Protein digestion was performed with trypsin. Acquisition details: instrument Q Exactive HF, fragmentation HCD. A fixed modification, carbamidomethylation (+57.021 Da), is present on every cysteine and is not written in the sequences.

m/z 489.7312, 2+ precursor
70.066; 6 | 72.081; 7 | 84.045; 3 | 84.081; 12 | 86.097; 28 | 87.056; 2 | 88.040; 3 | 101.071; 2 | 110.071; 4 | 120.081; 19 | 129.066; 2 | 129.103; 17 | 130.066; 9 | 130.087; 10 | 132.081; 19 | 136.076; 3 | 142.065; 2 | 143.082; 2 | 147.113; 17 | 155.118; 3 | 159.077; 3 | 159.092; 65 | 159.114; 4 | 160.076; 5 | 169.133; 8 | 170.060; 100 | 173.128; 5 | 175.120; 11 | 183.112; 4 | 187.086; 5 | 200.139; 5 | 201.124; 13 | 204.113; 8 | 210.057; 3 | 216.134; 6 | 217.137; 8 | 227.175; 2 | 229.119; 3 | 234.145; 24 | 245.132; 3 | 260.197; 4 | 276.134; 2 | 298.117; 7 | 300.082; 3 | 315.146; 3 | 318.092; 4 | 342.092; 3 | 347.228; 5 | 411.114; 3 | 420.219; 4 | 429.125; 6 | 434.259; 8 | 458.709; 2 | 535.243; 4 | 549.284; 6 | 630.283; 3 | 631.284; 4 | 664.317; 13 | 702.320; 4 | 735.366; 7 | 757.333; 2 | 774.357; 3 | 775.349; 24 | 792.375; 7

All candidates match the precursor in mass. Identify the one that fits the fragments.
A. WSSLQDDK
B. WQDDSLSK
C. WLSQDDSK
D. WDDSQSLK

WQDDSLSK (B). The counts of b and y ions that match are 2 for A, 8 for B, 4 for C and 4 for D.

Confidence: confident, 99%
Labelled peaks:
Imm-W	159.092
Imm-L/I	86.097
y7-NH3	775.349
y2	234.145
y1	147.113
y1-H2O	129.103
y6	664.317
Imm-K-NH3	84.081
y1-NH3	130.087
y4	434.259
b2-NH3	298.117
y7	792.375
y5	549.284
y2-H2O	216.134
y3	347.228
int(DDS)	318.092
int(DDS-H2O)	300.082
Imm-D	88.040
Imm-Q-NH3	84.045
b2	315.146
y7-H2O	774.357
Imm-Q	101.071